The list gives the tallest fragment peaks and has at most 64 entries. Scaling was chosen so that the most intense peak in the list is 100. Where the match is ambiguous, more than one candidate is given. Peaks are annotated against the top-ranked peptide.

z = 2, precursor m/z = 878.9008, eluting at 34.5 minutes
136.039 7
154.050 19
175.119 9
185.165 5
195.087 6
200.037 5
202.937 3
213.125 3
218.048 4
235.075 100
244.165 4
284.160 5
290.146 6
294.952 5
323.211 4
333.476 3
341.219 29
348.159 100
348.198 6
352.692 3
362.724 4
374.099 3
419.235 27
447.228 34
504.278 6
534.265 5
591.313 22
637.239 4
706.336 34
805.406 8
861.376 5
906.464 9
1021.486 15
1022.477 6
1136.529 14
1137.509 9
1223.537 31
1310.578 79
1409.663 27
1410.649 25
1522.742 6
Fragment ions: b3 348.159; b2 235.075; y12 1310.578; b4 447.228; y6 706.336; y11 1223.537; y13 1409.663; a4 419.235; y5 591.313; y9 1021.486; y10 1136.529; y1 175.119; y8 906.464; y7 805.406; y14 1522.742; y4 504.278; y2 290.146; b5 534.265; b3-CH4SO 284.160
Peptide: SM(ox)IVSSDDTVDSTIDR [99%]
Chemical formula: C69H117N19O32S | Calculated monoisotopic mass: 1755.7833 Da | Mass error: +2.1 ppm | Matched intensity: 77% | Backbone bonds with an ion: 13 of 15 | Precursor neutral mass: 1755.787 Da | Order not fixed by the main ion series: S1-M2, T13-I14

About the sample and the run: Species: Homo sapiens. Fragmentation was carried out by HCD.